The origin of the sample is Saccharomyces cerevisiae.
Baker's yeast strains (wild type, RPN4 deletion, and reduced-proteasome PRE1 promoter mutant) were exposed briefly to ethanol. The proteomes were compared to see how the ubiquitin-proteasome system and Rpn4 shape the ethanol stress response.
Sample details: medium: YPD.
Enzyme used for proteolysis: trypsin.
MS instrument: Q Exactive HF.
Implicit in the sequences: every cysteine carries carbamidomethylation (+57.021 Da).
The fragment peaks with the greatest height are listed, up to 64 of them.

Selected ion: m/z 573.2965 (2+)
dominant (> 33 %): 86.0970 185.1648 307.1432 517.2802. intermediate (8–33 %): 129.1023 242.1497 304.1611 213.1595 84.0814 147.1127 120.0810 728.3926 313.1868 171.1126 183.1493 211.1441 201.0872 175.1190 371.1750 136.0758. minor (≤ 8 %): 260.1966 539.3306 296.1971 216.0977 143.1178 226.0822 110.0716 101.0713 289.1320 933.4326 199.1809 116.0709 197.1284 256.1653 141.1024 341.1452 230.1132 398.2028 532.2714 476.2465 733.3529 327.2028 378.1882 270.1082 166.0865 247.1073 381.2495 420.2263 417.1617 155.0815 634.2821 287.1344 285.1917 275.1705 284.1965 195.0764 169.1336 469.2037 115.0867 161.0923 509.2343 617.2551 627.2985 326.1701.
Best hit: IVAETDPICK (near certain)
Calculated monoisotopic mass: 1144.5798 Da
Explained intensity: 62%
Bond coverage: 7 of 9
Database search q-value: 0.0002
Peptide ends: one end was not made by the enzyme
Peak identities: 84.0814 (K-NH3 immonium), 86.0970 (L/I immonium), 129.1023 (y1-H2O), 143.1178 (int VA-CO), 147.1127 (y1), 171.1126 (int VA), 183.1493 (int PI-CO), 185.1648 (a2), 201.0872 (int AE), 211.1441 (int PI), 213.1595 (b2), 284.1965 (b3), 289.1320 (y2-H2O), 307.1432 (y2), 326.1701 (int DPI), 371.1750 (int PIC), 417.1617 (int AETD), 420.2263 (y3), 517.2802 (y4), 733.3529 (y6), 933.4326 (y8)